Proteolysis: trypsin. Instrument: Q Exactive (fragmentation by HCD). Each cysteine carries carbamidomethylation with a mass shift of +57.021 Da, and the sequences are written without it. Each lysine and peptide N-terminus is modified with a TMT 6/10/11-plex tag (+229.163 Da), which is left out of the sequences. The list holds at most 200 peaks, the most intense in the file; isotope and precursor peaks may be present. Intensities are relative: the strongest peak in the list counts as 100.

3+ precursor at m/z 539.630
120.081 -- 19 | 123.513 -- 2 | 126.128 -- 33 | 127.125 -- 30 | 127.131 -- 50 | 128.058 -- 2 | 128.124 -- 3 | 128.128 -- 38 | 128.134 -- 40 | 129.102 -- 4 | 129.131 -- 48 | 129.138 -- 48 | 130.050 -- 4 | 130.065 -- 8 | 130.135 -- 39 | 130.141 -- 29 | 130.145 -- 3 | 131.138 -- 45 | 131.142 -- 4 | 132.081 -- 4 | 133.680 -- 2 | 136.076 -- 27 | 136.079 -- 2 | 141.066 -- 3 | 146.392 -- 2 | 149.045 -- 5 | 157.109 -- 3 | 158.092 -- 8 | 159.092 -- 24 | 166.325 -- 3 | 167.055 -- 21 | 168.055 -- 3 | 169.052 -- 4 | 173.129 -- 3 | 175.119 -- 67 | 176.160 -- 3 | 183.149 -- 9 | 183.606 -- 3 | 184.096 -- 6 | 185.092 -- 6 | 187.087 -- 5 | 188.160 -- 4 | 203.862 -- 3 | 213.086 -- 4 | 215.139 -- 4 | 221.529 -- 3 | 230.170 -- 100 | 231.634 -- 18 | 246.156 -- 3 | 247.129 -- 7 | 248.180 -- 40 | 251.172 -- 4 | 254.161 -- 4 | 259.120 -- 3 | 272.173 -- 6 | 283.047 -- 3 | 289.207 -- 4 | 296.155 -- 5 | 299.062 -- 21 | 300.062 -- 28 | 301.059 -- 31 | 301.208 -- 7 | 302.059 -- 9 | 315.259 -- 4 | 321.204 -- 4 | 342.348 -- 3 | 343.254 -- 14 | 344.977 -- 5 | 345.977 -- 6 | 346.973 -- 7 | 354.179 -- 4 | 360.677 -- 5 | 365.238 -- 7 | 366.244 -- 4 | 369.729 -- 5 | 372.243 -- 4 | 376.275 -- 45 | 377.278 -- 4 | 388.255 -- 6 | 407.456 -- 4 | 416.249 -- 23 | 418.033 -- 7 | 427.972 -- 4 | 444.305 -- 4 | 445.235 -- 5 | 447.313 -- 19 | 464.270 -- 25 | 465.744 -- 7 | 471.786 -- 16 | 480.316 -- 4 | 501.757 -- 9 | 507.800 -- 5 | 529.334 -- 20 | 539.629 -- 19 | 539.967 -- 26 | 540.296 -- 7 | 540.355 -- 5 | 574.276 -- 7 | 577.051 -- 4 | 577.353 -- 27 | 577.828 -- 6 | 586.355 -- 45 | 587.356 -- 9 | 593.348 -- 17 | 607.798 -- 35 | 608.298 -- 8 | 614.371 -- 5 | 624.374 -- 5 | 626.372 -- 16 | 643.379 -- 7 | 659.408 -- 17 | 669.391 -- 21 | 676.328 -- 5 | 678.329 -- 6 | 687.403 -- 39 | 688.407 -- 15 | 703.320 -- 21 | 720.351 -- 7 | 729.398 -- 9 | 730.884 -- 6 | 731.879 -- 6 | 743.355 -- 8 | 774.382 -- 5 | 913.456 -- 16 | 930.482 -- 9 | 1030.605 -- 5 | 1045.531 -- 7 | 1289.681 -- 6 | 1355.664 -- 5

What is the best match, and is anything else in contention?
#1 WLGTPIEEMRR 99%

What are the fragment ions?
126.13 is tag reporter, 127.13 is tag reporter, 127.13 is tag reporter, 128.12 is tag reporter, 128.13 is tag reporter, 128.13 is tag reporter, 129.13 is tag reporter, 129.14 is tag reporter, 130.14 is tag reporter, 130.14 is tag reporter, 130.15 is tag reporter, 131.14 is tag reporter, 131.14 is tag reporter, 157.11 is y1-H2O, 158.09 is y1-NH3, 159.09 is immonium W, 175.12 is y1, 230.17 is whole tag, 231.63 is y3++, 296.16 is y4++, 360.68 is y5++, 388.26 is a1, 416.25 is b1, 445.24 is y3-NH3, 465.74 is y7++, 529.33 is b2, 539.63 is prec+++, 539.97 is prec+++ isotope, 574.28 is y4-NH3, 586.36 is b3, 587.36 is b3 isotope, 659.41 is a4, 669.39 is b4-H2O, 687.40 is b4, 688.41 is b4 isotope, 703.32 is y5-NH3, 720.35 is y5, 913.46 is y7-NH3, 930.48 is y7

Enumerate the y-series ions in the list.
y1, y3, y4, y5 and y7.

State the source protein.
Poly(ADP-ribose) glycohydrolase (PARG, Q86W56), residues 453 to 463.

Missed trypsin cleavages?
The missed-cleavage count is 1, with no cut after R10.

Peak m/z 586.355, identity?
The ion b3 accounts for m/z 586.355: the first 3 residues (WLG), charge 1+.